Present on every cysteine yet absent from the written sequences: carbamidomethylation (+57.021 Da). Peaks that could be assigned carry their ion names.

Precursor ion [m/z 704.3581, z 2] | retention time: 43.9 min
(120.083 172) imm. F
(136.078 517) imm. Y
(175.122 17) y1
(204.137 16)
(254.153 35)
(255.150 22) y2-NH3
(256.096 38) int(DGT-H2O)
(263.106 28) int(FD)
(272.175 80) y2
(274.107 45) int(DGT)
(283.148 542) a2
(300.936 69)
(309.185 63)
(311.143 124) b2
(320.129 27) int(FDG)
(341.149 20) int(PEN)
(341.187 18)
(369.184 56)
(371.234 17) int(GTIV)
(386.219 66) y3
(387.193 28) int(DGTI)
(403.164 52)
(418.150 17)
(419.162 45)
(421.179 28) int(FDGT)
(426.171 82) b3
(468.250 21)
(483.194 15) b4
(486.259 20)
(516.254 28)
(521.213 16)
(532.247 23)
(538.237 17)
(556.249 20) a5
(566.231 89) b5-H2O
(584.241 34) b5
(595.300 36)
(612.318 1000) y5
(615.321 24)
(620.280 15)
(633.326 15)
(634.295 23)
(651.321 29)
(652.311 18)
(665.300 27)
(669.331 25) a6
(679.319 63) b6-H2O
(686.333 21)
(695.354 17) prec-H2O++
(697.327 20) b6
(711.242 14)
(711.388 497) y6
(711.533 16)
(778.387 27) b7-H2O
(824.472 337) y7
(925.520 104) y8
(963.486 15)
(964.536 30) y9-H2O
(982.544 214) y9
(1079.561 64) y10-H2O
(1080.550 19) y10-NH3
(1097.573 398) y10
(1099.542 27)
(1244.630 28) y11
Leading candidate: YFDGTIVPENPR (confidence 99%)
Molecular formula: C64H94N16O20; Calculated mass: 1406.6830 Da; Share of listed intensity explained: 86%; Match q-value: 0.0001; Taxon: Carnobacterium divergens; Neutral mass: 1406.702 Da; Order taken from the database: P8-E9

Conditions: The sample: material: bacterial cells; medium: meat simulation medium; time: exponential growth phase. Digested with trypsin. Instrument: Q Exactive HF-X; fragmentation: HCD.